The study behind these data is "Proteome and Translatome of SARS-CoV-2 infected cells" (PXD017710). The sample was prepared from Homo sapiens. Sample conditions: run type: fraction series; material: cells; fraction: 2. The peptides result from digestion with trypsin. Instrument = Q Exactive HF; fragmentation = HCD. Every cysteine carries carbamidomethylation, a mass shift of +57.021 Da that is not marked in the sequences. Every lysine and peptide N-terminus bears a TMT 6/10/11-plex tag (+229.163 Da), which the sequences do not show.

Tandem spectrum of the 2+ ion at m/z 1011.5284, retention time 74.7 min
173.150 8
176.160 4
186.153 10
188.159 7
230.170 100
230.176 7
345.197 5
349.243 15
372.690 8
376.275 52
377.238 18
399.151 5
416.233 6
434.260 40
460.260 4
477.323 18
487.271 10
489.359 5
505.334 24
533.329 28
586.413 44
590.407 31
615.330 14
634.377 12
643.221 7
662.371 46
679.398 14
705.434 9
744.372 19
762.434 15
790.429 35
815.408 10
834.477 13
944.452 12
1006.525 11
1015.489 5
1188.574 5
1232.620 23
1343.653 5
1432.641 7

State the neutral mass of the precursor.
The expression (m/z − 1.00728) × 2 evaluates to 2021.042 Da.

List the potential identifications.
  FGVEQPEGDEDLTK 99%

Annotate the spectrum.
  230.170 whole tag
  376.275 y_1
  662.371 b_4
  434.260 b_2
  790.429 b_5
  590.407 y_3
  533.329 b_3
  505.334 a_3
  1232.620 y_9
  477.323 y_2
  377.238 b_1
  762.434 a_5
  349.243 a_1
  834.477 y_5
  634.377 a_4
  1006.525 y_7
  705.434 y_4
  1432.641 b_11
  643.221 int PEGDED
  1343.653 y_10-NH3
  1188.574 b_9
  399.151 int PEGD

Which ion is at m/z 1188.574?
Ion: b_9. m/z: 1188.574. Corresponds to the first 9 residues (FGVEQPEGD), charge 1+.

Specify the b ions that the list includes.
b1, b2, b3, b4, b5, b9 and b11.

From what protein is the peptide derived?
DNA-directed RNA polymerase II subunit RPB1 (POLR2A, P24928), residues 164 to 177.

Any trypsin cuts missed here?
None.